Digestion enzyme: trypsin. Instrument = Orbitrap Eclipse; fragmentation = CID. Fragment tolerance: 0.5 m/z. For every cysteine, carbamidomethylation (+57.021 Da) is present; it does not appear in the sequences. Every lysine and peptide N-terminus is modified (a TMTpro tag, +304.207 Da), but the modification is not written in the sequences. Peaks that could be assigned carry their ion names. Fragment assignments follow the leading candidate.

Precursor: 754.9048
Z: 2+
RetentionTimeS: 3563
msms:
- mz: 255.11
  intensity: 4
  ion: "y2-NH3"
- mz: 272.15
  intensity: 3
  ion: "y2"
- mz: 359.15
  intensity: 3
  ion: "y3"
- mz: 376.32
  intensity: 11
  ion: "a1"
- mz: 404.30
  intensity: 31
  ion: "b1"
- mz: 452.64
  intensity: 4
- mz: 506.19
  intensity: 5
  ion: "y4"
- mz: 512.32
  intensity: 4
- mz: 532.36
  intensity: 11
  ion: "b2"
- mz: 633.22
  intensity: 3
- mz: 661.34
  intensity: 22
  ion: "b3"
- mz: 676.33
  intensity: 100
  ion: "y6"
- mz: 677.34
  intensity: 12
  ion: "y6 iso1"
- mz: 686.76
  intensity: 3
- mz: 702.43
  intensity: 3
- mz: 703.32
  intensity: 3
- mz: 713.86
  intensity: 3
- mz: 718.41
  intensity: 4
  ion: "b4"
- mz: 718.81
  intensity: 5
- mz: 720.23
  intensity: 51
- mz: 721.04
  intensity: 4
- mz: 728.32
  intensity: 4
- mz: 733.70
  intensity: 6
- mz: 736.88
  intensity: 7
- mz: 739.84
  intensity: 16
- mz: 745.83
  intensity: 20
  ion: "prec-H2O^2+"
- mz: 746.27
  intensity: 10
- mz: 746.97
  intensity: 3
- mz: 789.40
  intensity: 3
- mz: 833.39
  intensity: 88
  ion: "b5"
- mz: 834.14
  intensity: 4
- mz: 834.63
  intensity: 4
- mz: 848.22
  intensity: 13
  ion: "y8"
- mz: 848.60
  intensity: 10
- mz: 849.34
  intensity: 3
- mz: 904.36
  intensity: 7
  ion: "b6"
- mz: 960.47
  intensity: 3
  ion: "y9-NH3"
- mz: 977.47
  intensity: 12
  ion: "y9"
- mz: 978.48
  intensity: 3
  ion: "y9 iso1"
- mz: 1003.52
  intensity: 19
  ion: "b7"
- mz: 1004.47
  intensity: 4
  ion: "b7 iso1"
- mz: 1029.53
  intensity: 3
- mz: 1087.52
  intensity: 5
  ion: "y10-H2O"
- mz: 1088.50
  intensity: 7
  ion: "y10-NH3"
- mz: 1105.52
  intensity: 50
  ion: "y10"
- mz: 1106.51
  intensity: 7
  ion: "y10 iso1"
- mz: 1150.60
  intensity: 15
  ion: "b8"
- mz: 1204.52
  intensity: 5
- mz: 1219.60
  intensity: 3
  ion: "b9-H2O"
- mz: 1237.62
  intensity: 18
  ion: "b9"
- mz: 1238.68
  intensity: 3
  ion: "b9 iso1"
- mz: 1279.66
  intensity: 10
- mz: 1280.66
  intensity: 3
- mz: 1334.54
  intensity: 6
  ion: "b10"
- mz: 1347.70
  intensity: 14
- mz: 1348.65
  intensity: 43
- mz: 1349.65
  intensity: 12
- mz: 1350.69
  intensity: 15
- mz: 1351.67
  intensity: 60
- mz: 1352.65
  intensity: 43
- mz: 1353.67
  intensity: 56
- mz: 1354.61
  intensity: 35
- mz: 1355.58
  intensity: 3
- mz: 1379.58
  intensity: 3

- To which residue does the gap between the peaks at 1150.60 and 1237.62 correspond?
  The gap equals 87.02 and corresponds to serine (S), which has a residue mass of 87.03.

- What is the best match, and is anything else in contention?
  VQEGDAVFSPR (confidence 99%)